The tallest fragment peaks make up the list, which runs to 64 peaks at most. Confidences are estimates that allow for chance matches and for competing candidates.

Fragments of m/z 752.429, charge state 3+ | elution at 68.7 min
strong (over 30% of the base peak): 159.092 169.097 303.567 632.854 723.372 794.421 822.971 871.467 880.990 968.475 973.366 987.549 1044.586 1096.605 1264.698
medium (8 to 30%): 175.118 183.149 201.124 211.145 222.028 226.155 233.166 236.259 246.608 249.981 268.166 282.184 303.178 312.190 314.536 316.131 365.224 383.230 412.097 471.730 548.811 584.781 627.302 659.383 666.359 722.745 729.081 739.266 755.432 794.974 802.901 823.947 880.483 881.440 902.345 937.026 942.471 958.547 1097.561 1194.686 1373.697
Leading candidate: APLTLDGPLLPAPKPDSVGQLR (90%)
PTMs: none; Chemical formula: C102H171N27O30; Monoisotopic mass: 2254.2685 Da; Matched intensity: 42%; Backbone bonds with an ion: 10 of 21; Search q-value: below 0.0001; Protein match: TSC complex subunit 1 (TSC1, A0AAA9SWW0); Location: 1127-1148; Taxon: Bos taurus; Precursor neutral mass: 2254.265 Da; Order not fixed by the main ion series: A1-P2, G7-L10, P11-A12, P13-K14, P15-D16, S17-L21
Fragment assignments:
175.118 y(1)
659.383 y(6)
871.467 y(8)
1096.605 y(10)
548.811 y(10) 2+
1264.698 y(12)
632.854 y(12) 2+
822.971 y(16) 2+
880.483 y(17) 2+
937.026 y(18) 2+
987.549 y(19) 2+
169.097 b(2)
282.184 b(3)
383.230 b(4)
365.224 b(4)-H2O
268.166 internal GPL
312.190 internal PLT
880.990 y(17) 2+ isotope

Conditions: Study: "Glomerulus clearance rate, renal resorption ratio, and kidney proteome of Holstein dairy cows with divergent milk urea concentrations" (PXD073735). Sampled organism(s): Bos taurus. Experimental condition: strain: German Holstein; material: kidney cortex and medulla; medium: total mixed ration, 15% crude protein. The proteins were cleaved with trypsin. Which instrument? Q Exactive HF.